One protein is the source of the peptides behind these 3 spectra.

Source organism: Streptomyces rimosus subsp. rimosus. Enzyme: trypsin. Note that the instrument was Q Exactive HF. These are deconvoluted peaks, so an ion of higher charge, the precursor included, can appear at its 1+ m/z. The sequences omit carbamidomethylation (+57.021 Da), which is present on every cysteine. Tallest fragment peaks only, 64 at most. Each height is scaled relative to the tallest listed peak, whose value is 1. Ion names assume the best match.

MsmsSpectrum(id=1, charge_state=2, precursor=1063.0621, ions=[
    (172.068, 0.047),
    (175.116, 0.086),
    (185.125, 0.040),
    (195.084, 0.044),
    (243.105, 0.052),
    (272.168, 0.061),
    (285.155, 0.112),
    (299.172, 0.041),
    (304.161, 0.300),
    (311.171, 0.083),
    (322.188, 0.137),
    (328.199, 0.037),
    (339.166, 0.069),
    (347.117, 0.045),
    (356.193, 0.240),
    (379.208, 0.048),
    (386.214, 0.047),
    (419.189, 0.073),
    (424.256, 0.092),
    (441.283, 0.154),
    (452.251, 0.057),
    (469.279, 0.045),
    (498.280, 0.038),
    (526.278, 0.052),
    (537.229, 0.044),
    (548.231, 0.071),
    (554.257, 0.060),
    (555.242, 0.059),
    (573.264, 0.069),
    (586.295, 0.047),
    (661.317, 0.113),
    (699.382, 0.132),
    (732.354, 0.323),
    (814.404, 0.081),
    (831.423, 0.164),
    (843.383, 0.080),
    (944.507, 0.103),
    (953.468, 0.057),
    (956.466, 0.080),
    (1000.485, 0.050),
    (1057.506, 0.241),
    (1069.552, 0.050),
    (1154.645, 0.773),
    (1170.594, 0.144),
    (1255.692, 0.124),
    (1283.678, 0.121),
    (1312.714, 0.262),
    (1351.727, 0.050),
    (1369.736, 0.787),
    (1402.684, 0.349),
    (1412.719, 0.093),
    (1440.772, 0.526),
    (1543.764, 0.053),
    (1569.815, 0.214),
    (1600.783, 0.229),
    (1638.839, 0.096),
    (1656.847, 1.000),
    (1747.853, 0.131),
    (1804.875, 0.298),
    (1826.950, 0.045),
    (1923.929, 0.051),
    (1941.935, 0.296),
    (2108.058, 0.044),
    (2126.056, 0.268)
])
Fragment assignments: [(304.161, "y2 +ER"), (419.189, "y3 +D"), (548.231, "y4 +E"), (661.317, "y5 +L"), (732.354, "y6 +A"), (831.423, "y7 +V"), (944.507, "y8 +L"), (1154.645, "y10 +PL"), (1255.692, "y11 +T"), (1312.714, "y12 +G"), (1369.736, "y13 +G"), (1440.772, "y14 +A"), (1569.815, "y15 +E"), (1656.847, "y16 +S"), (1826.950, "y18 +GI"), (299.172, "b3 +LAN"), (356.193, "b4 +G"), (469.279, "b5 +I"), (814.404, "y7-NH3"), (1351.727, "y13-H2O"), (1638.839, "y16-H2O"), (339.166, "b4-NH3"), (452.251, "b5-NH3"), (953.468, "b11-H2O"), (328.199, "a4"), (441.283, "a5"), (285.155, "int. NGI")]
Candidate: LANGISEAGGTPLLVALEDER
Est. probability: 0.99

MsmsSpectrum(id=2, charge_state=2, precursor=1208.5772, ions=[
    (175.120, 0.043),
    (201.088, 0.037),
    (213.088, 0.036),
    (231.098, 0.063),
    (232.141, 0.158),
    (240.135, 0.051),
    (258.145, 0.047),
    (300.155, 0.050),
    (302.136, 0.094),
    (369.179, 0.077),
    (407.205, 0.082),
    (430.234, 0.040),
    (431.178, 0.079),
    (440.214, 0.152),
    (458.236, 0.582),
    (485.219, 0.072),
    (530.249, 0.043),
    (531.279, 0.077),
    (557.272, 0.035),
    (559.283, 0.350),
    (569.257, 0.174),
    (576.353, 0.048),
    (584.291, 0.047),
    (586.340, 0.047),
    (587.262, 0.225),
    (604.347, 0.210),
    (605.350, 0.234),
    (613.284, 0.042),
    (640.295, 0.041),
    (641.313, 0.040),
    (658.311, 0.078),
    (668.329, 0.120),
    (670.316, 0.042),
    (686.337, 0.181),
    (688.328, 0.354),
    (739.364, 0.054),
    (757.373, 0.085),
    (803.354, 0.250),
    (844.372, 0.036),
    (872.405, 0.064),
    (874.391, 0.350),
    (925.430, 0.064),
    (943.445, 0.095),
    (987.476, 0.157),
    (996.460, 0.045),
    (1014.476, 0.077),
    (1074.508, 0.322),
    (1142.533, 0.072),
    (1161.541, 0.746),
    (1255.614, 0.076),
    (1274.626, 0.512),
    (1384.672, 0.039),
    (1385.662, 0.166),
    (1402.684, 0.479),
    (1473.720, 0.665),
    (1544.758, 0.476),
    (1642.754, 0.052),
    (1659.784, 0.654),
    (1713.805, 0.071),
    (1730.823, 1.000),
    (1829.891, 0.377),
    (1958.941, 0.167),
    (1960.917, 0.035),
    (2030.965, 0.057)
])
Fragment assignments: [(175.120, "y1 +R"), (232.141, "y2 +G"), (458.236, "y4 +PE"), (559.283, "y5 +T"), (688.328, "y6 +E"), (803.354, "y7 +D"), (874.391, "y8 +A"), (987.476, "y9 +L"), (1074.508, "y10 +S"), (1161.541, "y11 +S"), (1274.626, "y12 +L"), (1402.684, "y13 +Q"), (1473.720, "y14 +A"), (1544.758, "y15 +A"), (1659.784, "y16 +D"), (1730.823, "y17 +A"), (1829.891, "y18 +V"), (258.145, "b3 +GVT"), (587.262, "b6 +EAE"), (686.337, "b7 +V"), (757.373, "b8 +A"), (872.405, "b9 +D"), (943.445, "b10 +A"), (1014.476, "b11 +A"), (1142.533, "b12 +Q"), (1255.614, "b13 +L"), (670.316, "y6-H2O"), (1384.672, "y13-H2O"), (1385.662, "y13-NH3"), (1642.754, "y16-NH3"), (1713.805, "y17-NH3"), (240.135, "b3-H2O"), (369.179, "b4-H2O"), (440.214, "b5-H2O"), (569.257, "b6-H2O"), (668.329, "b7-H2O"), (739.364, "b8-H2O"), (925.430, "b10-H2O"), (996.460, "b11-H2O"), (201.088, "int. EA"), (213.088, "int. TE-H2O"), (231.098, "int. TE"), (300.155, "int. AEV"), (302.136, "int. TEA"), (431.178, "int. TEAE")]
Candidate: GVTEAEVADAAQLSSLADETPEGR
Est. probability: 0.99

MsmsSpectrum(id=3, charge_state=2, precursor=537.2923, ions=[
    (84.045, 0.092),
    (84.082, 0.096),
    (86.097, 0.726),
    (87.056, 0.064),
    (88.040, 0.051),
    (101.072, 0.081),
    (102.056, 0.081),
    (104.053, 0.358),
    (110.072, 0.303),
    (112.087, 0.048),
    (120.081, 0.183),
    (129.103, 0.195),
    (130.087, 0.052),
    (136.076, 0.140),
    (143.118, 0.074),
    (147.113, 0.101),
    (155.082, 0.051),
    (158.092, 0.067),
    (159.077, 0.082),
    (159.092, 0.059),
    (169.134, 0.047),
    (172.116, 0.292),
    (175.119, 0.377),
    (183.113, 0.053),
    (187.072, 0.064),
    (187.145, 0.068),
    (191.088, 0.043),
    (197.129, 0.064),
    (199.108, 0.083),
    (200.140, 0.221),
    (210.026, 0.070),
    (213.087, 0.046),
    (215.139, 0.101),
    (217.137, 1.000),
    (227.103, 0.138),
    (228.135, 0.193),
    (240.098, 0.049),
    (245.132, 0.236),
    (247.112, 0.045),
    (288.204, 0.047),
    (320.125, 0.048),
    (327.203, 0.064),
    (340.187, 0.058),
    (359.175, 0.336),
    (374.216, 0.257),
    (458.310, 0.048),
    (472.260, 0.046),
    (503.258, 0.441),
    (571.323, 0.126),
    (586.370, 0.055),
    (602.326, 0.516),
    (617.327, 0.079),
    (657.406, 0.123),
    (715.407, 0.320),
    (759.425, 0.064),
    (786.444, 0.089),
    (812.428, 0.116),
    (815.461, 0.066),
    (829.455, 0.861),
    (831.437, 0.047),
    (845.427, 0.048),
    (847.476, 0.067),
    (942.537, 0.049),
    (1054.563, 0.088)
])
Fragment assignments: [(175.119, "y1 +R"), (374.216, "y4 +GAA"), (503.258, "y5 +E"), (602.326, "y6 +V"), (715.407, "y7 +L"), (829.455, "y8 +N"), (942.537, "y9 +I"), (245.132, "b2 +MI"), (359.175, "b3 +N"), (472.260, "b4 +L"), (571.323, "b5 +V"), (158.092, "y1-NH3"), (812.428, "y8-NH3"), (217.137, "a2"), (159.077, "int. EG-CO"), (187.072, "int. EG"), (200.140, "int. IN-CO"), (228.135, "int. IN"), (327.203, "int. NLV"), (84.045, "immonium E-H2O"), (86.097, "immonium L/I"), (87.056, "immonium N"), (102.056, "immonium E"), (104.053, "immonium M"), (112.087, "immonium R-NH3")]
Candidate: MINLVEGAAR
Est. probability: 0.99

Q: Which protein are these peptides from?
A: Potassium-transporting ATPase ATP-binding subunit (kdpB1, A0ABY3YXL4).

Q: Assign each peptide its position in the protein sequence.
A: MINLVEGAAR (215-224), GVTEAEVADAAQLSSLADETPEGR (339-362), LANGISEAGGTPLLVALEDER (436-456).

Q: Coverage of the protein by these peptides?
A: They cover 55 of 704 residues (8%).